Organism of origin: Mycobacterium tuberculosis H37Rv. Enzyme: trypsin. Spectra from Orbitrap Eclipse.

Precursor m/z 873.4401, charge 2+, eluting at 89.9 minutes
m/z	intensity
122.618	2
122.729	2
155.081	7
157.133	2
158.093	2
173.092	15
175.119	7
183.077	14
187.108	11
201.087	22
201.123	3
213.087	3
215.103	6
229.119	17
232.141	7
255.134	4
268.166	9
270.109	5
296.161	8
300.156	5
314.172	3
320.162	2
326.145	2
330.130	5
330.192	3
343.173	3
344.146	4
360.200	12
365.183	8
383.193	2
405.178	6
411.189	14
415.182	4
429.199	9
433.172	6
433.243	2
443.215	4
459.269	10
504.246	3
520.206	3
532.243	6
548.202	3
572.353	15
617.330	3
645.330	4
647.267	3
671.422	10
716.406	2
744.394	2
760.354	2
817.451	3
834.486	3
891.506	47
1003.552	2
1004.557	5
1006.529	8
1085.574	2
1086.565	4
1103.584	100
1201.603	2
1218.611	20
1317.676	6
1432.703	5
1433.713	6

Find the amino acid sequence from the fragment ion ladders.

A neutral mass of 1744.866 Da follows from the precursor at m/z 873.4401 with charge 2+.

y series, C-terminal residue first, counted from water plus a proton (19.018):
y1 175.119: +156.101 = R
y2 232.141: +57.022 = G
y3 360.200: +128.059 = Q
y4 459.269: +99.069 = V
y5 572.353: +113.084 = L/I
y6 671.422: +99.069 = V
y7 834.486: +163.064 = Y
y8 891.506: +57.020 = G
y9 1006.529: +115.023 = D
y10 1103.584: +97.055 = P
y11 1218.611: +115.027 = D
y12 1317.676: +99.065 = V
y13 1432.703: +115.027 = D
Final y -> MH+: 313.17 = residues not identified by this step

From a start of one proton (1.007), the b ions read from the N-terminal end:
b2 201.087: +200.080 = a gap, perhaps A + E
b3 314.172: +113.085 = L/I
b4 429.199: +115.027 = D

Combined: <200.080>LDVDPDGYVLVQGR. These steps give only the mass of each gap. I and L are not distinguished.

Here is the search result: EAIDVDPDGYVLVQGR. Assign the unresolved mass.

Gap 200.080 -> EA (200.080)
Total: 1744.863 Da calculated, 1744.866 Da from the precursor.

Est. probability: 0.99
Fragment matches:
158.093	y1-NH3
173.092	a2
175.119	y1
183.077	b2-H2O
187.108	internal DV-CO
201.087	b2
201.123	internal ID-CO
213.087	internal DP
215.103	internal DV
229.119	internal ID
232.141	y2
270.109	internal PDG
296.161	b3-H2O
300.156	internal AID
314.172	b3
320.162	internal GYV
330.130	internal DVD
343.173	y3-NH3
360.200	y3
411.189	b4-H2O
429.199	b4
433.172	internal PDGY
433.243	internal GYVL
443.215	internal IDVD
459.269	y4
532.243	internal PDGYV
572.353	y5
671.422	y6
817.451	y7-NH3
834.486	y7
891.506	y8
1006.529	y9
1085.574	y10-H2O
1086.565	y10-NH3
1103.584	y10
1218.611	y11
1317.676	y12
1432.703	y13
1433.713	y13 M+1